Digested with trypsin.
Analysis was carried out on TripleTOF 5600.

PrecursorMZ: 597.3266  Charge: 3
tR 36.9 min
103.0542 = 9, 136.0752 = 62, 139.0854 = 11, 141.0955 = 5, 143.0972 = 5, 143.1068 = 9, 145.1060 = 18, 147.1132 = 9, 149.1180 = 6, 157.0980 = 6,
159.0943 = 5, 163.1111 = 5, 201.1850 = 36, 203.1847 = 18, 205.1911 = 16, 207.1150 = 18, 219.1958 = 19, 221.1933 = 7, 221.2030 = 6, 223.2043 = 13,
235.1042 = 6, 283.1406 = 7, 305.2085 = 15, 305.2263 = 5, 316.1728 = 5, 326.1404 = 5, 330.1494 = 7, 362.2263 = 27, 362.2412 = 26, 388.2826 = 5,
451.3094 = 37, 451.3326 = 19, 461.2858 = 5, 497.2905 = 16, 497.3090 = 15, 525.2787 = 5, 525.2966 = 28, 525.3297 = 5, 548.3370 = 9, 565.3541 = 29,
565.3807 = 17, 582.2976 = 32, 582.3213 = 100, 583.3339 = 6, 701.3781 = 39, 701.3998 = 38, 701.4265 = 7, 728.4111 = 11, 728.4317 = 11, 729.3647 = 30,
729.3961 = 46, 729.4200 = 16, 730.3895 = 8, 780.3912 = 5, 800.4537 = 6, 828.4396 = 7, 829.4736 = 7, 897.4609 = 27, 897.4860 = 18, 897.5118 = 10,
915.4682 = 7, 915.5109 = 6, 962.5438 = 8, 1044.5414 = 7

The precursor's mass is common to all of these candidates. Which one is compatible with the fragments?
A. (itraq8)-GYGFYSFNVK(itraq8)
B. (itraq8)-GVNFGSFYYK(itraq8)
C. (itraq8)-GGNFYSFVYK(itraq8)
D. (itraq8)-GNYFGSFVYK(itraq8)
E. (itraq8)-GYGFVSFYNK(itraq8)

E, that is, (itraq8)-GYGFVSFYNK(itraq8). Compare the matched b and y ions: 5 for A, 2 for B, 2 for C, 2 for D and 9 for E.

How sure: 99%
Labelled peaks: 136.0752 immonium Y, 362.2412 b1, 451.3094 y1, 497.3090 a2, 525.2966 b2, 548.3370 y2-NH3, 565.3541 y2, 582.3213 b3, 701.3998 a4, 728.4317 y3, 729.3961 b4, 828.4396 b5, 897.4860 b6-H2O, 962.5438 y5, 1044.5414 b7-H2O